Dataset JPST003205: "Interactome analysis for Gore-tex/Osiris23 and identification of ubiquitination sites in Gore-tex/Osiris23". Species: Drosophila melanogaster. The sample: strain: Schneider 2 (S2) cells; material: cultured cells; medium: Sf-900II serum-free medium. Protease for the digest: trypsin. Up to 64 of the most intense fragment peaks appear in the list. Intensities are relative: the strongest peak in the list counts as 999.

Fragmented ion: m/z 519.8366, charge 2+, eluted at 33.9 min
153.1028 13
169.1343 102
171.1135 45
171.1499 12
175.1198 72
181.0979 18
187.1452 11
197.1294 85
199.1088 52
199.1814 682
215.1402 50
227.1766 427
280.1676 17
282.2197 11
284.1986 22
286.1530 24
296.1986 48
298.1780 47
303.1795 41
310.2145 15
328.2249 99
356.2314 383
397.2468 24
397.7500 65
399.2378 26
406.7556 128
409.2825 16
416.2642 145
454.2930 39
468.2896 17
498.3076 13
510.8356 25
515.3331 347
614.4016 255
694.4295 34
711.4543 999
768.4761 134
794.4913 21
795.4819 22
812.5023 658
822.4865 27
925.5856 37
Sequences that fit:
* LITPVVLQR	99%
Modified residues: none
Molecular formula: C48H87N13O12
Monoisotopic mass: 1037.6597 Da
Share of listed intensity explained: 96%
Backbone bonds with an ion: 8 of 8
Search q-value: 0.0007
Measured neutral mass: 1037.659 Da
Order not fixed by the main ion series: none
Identified fragments: y1 at 175.1198, y2 at 303.1795, y3 at 416.2642, y4 at 515.3331, y5 at 614.4016, y6 at 711.4543, y6 2+ at 356.2314, y7 at 812.5023, y7 2+ at 406.7556, y8 at 925.5856, b2 at 227.1766, b3 at 328.2249, y2-NH3 at 286.1530, y3-NH3 at 399.2378, y4-NH3 at 498.3076, y6-NH3 at 694.4295, y7-H2O at 794.4913, y7-NH3 at 795.4819, y7-H2O 2+ at 397.7500, y8-H2O 2+ at 454.2930, b3-H2O at 310.2145, a2 at 199.1814, prec-H2O 2+ at 510.8356, PV-CO internal at 169.1343, TP-CO internal at 171.1135, TP-H2O internal at 181.0979, IT-CO internal at 187.1452, PV internal at 197.1294, TP internal at 199.1088, IT internal at 215.1402, TPV-H2O internal at 280.1676, PVV internal at 296.1986, TPV internal at 298.1780, TPVV internal at 397.2468, PVVL internal at 409.2825